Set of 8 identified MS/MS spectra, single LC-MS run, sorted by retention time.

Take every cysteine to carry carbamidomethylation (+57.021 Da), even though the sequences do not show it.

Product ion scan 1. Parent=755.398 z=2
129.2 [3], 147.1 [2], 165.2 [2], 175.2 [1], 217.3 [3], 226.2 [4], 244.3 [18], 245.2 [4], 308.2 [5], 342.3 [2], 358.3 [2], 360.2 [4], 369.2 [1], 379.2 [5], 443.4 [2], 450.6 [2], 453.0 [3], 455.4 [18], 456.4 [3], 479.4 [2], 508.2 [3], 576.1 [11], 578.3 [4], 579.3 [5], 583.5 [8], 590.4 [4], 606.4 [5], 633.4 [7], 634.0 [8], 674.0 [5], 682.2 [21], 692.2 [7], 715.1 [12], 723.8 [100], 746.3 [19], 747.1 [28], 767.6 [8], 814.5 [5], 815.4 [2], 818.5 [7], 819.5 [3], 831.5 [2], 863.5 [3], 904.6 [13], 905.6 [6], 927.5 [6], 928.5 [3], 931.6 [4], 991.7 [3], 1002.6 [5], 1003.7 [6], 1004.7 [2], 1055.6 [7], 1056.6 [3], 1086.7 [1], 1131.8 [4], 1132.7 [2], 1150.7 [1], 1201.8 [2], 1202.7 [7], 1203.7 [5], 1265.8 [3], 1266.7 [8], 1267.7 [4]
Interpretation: FPDM(ox)VHALKPNPK
How sure: near certain
Intensity explained: 48% | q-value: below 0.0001 | Measured neutral mass: 1508.781 Da | Stretches of unproven order: none
Annotation: y12++ (682.2), prec-H2O++ (746.3), y4 (455.4), y2 (244.3), y8 (904.6), y10++ (576.1), b11 (1266.7), y5 (583.5), y7 (767.6), y11++ (633.4), b9 (1055.6), b8 (927.5), y9 (1003.7), y8 13C (905.6), b5 (606.4), b7 (814.5), y2-H2O (226.2), b11 13C (1267.7), a5 (578.3), b2 (245.2), b3 (360.2), b9 13C (1056.6), a2 (217.3), y4 13C (456.4), y1-H2O (129.2), b8 13C (928.5), y11 (1265.8), y8++ (453.0), b7 13C (815.4), a4 (479.4), y9 13C (1004.7), y3 (358.3), y1 (147.1), b3-H2O (342.3), y10 (1150.7)

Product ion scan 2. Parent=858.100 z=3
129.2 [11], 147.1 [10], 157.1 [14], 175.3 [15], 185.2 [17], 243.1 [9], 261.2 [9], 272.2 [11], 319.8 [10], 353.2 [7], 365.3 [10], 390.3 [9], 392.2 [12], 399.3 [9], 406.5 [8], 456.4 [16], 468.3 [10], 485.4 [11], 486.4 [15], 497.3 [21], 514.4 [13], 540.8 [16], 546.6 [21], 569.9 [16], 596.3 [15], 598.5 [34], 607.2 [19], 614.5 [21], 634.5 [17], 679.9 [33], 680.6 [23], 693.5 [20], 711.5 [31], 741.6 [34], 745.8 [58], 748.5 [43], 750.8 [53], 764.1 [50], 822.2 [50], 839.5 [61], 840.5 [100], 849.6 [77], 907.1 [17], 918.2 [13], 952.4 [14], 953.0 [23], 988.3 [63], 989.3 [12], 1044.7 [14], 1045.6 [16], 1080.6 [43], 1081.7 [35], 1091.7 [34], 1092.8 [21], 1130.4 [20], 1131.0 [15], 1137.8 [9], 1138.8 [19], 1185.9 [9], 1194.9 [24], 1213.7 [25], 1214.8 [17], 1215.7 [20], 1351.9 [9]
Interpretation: ALENGLADVDSQAASSKPANSKPSSK
How sure: very likely
Intensity explained: 19% | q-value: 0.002 | Measured neutral mass: 2571.278 Da | Stretches of unproven order: A1-L2, N4-G5, A7-Q12, A13-S21, K22-S25
Annotation: y20++ (988.3), b6 (598.5), b12 or b25++ (1213.7), y24++ (1194.9), y14++ (680.6), y5 (546.6), y23++ (1130.4), b2 (185.2), y21++ (1044.7), b5 (485.4), y1-H2O (129.2), y1 (147.1), b5-NH3 (468.3), y24-H2O++ or a12 (1185.9)

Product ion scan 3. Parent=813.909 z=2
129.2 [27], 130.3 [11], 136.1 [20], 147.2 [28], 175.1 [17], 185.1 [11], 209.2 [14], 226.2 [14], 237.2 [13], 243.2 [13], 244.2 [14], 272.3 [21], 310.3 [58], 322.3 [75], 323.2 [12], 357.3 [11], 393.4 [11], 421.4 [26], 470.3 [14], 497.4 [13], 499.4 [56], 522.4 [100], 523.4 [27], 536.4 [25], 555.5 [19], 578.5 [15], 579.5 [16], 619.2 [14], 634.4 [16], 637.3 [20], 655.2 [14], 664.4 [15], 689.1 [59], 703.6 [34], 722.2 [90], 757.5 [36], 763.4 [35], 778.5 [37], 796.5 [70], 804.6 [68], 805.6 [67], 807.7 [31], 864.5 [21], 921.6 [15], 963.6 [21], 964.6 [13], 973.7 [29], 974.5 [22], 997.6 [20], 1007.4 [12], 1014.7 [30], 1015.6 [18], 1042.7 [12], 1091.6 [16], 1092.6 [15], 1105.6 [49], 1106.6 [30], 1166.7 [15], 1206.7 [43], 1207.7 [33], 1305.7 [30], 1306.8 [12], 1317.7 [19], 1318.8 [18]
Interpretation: LAHVDQVINDPDYK
How sure: near certain
Intensity explained: 58% | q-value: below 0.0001 | Measured neutral mass: 1625.803 Da | Stretches of unproven order: I8-N9, P11-D12
Annotation: y4 (522.4), y12++ (722.2), b3 (322.3), prec-H2O++ (804.6), y2 (310.3), b10 (1105.6), y10 (1206.7), y13++ (757.5), b7 (763.4), y10 13C (1207.7), b10 13C (1106.6), y11 (1305.7), b9-NH3 (973.7), y1 (147.2), y1-H2O (129.2), y4 13C (523.4), b4 (421.4), b5 (536.4), b9-NH3 13C (974.5), y7 (864.5), y8 (963.6), immonium Y (136.1), y5 (637.3), b12 (1317.7), b12 13C (1318.8), y9 (1091.6), b6 (664.4), y8 13C (964.6), y11 13C (1306.8), a4 (393.4), b2 (185.1)

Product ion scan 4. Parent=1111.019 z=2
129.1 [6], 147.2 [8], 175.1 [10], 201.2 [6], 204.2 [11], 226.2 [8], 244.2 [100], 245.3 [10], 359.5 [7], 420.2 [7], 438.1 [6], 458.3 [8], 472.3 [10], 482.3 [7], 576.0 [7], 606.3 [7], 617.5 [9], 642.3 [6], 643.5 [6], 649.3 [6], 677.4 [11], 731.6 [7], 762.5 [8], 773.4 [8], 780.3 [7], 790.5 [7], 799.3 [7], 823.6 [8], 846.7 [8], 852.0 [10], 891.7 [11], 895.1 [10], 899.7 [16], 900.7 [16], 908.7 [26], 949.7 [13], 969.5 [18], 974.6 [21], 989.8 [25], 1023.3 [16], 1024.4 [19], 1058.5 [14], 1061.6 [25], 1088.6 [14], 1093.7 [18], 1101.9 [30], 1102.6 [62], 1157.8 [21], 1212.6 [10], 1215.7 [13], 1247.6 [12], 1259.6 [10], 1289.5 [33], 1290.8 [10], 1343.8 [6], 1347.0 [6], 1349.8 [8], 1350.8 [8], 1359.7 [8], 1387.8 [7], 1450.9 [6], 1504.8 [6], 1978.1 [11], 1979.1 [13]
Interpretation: GLLGWDETCKSPSLASCDPK
How sure: near certain
Intensity explained: 37% | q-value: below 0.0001 | Measured neutral mass: 2220.023 Da | Stretches of unproven order: G1-L3, G4-D6, C9-K10, P12-S13
Annotation: y2 (244.2), prec-H2O++ (1101.9), y10 (1061.6), y9 (974.6), y17++ (969.5), b18 13C (1979.1), b11 (1247.6), y6 (677.4), b18 (1978.1), b16++ (852.0), y2-H2O (226.2), y1 (147.2), y7-NH3 (773.4), y12 (1349.8), y7 (790.5), y5 (606.3), y3 (359.5), b6 (642.3), y1-H2O (129.1), y13 (1450.9)

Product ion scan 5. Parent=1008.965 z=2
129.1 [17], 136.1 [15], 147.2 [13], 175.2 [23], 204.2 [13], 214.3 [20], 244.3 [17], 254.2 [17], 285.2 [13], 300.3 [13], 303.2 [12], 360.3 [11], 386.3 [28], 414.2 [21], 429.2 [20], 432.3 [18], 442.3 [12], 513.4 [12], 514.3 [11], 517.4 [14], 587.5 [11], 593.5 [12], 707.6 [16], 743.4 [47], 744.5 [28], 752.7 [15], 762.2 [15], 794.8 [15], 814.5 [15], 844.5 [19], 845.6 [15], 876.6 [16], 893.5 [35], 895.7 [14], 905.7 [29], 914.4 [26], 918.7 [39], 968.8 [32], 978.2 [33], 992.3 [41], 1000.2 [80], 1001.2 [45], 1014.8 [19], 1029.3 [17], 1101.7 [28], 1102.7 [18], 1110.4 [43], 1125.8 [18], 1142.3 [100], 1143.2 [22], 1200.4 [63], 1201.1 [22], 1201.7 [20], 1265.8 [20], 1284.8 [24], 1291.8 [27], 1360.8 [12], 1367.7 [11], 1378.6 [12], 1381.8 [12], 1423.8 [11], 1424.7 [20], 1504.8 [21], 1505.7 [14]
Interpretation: QIGM(ox)FCYSGLTPEQVDR
How sure: very likely
Intensity explained: 25% | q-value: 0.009 | Measured neutral mass: 2015.915 Da | Stretches of unproven order: Q1-F5, C6-Y7, G9-L10, P12-E13, Q14-D16
Annotation: prec-H2O++ (1000.2), y6 (743.4), y6 13C (744.5), y10 (1101.7), y1 (175.2), a2 (214.3), b4-NH3 (429.2), y12 (1424.7), y7 (844.5), y9 (1014.8), y10 13C (1102.7), immonium Y (136.1), y4 (517.4), b5 (593.5)

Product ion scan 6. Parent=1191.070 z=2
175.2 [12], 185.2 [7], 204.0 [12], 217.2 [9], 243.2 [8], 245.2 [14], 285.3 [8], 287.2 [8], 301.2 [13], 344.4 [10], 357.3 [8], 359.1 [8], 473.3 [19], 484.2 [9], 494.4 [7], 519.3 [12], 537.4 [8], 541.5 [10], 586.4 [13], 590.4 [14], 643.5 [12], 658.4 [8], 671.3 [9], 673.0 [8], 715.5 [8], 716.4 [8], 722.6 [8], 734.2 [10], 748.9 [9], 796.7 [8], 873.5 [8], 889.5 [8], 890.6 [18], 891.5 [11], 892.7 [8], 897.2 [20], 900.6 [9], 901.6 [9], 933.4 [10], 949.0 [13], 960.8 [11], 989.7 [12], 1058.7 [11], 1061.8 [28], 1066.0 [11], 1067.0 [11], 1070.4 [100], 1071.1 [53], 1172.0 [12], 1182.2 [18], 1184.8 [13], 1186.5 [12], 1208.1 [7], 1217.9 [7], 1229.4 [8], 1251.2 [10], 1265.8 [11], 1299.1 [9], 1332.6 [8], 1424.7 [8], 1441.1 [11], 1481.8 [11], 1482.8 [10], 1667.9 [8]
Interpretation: LEPFVEGQTDEFVNWATAEAK
How sure: very likely
Intensity explained: 33% | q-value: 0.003 | Measured neutral mass: 2380.125 Da | Stretches of unproven order: L1-E2, P3-V5, G7-Q8, T9-D10, E11-F12, N14-W15, T17-K21
Annotation: y19++ (1070.4), prec-H2O++ (1182.2), y8 (890.6), y6 (590.4), b5 (586.4), y5 (519.3), y9 (989.7), y11 (1265.8), y8 13C (891.5), y13 (1481.8), y13 13C (1482.8), b8 (900.6), b2 (243.2), b6 (715.5), y8-NH3 (873.5), y16-H2O++ (889.5)

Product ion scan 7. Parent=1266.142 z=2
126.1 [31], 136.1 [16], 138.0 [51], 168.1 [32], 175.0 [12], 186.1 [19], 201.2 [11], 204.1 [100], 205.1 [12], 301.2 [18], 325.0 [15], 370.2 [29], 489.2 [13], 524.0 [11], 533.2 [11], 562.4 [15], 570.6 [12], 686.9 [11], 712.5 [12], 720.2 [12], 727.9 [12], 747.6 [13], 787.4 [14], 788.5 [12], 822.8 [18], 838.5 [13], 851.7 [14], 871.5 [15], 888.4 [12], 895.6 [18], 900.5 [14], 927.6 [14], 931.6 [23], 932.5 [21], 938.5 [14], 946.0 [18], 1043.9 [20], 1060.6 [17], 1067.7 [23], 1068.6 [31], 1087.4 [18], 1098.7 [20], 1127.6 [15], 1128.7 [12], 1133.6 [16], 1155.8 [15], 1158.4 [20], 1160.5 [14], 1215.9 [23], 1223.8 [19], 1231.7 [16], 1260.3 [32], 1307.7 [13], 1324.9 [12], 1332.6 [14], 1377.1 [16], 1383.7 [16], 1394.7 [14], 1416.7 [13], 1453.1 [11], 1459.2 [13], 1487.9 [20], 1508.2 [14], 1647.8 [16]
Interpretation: AANIYGLDILAENIQDDVNNVTR
How sure: very likely
Intensity explained: 16% | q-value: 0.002 | Measured neutral mass: 2530.269 Da | Stretches of unproven order: A1-I4, G6-I9, E12-I14, Q15-N19, N20-T22
Annotation: b4 (370.2), b9 (931.6), y13 (1487.9), b11-NH3 (1098.7), y9 (1060.6), immonium Y (136.1), a6 (562.4), y4 (489.2), y12 (1416.7), y1 (175.0), b5 (533.2)

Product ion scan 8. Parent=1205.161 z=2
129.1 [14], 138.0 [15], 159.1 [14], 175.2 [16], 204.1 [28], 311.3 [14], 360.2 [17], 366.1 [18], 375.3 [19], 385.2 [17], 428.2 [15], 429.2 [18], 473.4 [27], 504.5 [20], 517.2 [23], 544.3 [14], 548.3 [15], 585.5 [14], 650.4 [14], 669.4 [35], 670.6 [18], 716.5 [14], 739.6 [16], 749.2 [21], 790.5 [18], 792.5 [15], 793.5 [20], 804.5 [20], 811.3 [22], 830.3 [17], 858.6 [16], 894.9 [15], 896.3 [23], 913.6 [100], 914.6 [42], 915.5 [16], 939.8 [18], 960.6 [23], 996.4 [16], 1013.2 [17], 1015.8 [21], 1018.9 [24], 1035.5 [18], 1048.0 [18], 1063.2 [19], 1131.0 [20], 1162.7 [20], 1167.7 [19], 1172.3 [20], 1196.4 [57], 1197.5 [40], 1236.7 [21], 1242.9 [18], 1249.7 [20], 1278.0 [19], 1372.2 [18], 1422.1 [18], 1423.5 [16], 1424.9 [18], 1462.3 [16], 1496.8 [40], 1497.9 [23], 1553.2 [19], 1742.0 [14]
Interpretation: IFNLDLSHNLLTDPFPVLNVK
How sure: very likely
Intensity explained: 33% | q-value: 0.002 | Measured neutral mass: 2408.307 Da | Stretches of unproven order: I1-N3, L4-L6, S7-L10, L11-D13, P14-F15, P16-V17, N19-K21
Annotation: y8 (913.6), prec-H2O++ (1196.4), y8 13C (914.6), b13 (1496.8), y6 (669.4), y4 (473.4), b13 13C (1497.9), b10 (1167.7), b3 (375.3), y6 13C (670.6), y11 (1242.9), y3 (360.2), b5-H2O (585.5), y1-H2O (129.1), b6 (716.5)

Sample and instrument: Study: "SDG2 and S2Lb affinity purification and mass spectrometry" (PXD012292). The sample is from Arabidopsis thaliana. Affinity purification-mass spectrometry was used to identify proteins interacting with the Arabidopsis histone H3K4 methyltransferase SDG2 and the COMPASS-like subunit S2Lb. Immunoprecipitates from myc-SDG2 and S2Lb-GFP expressing seedlings were compared with wild-type seedling controls across biological replicates. The sample: material: seedlings; time: 10 days old. The sample was digested using trypsin. Instrument used: Orbitrap Fusion. Fragments were measured at unit resolution, so match them within 0.5 m/z.